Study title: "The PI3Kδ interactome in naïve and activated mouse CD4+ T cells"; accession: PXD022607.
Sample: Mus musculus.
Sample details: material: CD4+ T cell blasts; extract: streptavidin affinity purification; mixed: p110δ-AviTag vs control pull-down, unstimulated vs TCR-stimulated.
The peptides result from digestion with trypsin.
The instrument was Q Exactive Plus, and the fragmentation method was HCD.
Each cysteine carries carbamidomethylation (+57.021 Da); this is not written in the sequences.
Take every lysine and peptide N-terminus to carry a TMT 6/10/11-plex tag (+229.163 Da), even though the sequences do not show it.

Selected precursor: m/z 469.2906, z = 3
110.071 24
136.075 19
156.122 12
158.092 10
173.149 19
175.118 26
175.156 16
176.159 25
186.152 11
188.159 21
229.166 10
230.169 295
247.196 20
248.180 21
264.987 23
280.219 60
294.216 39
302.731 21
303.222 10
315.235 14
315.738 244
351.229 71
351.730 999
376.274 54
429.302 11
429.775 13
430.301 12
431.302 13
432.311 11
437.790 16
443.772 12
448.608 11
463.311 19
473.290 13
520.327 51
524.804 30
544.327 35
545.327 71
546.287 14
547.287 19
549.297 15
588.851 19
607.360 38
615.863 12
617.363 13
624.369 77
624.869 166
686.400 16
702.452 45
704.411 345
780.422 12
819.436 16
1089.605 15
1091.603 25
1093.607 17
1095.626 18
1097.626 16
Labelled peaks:
| m/z | ion |
|---|---|
| 230.17 | cleaved tag |
| 294.22 | b1^2 |
| 351.73 | b2^2 |
| 376.27 | y1 |
| 443.77 | b4^2 |
| 520.33 | y3 |
| 607.36 | y4 |
| 686.40 | y5-18 |
| 702.45 | b2 |
| 704.41 | y5 |
| 819.44 | y6 |
Matches:
1) KDPSGSK | near certain, 99%
Modified residues: only the fixed ones
Theoretical neutral mass: 1404.8545 Da
Mass error: -3.2 ppm
Matched intensity: 58%
Bond coverage: 5 of 6
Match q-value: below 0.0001
Protein's organism: Mus musculus
Measured neutral mass: 1404.850 Da
Residues the ladder does not order: G5-S6